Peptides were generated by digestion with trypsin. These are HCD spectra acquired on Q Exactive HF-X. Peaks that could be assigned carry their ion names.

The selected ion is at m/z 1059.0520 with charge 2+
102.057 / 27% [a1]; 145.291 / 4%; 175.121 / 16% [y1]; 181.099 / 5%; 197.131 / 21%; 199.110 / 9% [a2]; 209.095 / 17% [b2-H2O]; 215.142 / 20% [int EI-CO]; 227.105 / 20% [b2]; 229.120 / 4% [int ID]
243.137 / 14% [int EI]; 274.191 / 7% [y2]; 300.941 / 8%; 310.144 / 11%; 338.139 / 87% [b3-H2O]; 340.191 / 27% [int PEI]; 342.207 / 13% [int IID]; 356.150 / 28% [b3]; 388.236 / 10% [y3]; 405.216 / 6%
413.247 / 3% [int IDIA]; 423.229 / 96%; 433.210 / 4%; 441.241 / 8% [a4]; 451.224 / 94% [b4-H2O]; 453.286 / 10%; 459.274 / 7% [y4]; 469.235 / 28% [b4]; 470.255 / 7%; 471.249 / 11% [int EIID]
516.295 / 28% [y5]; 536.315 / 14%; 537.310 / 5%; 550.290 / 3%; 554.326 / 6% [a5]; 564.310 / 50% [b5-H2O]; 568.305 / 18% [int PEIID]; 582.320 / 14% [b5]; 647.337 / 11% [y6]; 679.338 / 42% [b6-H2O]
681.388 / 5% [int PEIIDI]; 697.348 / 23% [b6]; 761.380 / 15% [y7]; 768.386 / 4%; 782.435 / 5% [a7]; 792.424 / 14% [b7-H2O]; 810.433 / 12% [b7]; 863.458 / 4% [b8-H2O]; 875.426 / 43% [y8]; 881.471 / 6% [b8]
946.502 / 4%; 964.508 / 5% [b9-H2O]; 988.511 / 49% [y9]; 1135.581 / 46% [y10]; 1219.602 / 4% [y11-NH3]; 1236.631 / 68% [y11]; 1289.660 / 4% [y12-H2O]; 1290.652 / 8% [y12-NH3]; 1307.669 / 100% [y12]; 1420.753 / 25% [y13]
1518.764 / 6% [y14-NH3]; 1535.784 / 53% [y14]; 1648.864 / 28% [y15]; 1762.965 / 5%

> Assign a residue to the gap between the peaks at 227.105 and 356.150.
The spacing of 129.045 matches glutamate (E), whose residue mass is 129.043.

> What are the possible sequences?
EPEIIDIATFLNNMGANVR
Estimated confidence: very high, 99%
Close rivals: none

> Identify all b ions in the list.
b2, b3, b4, b5, b6, b7 and b8.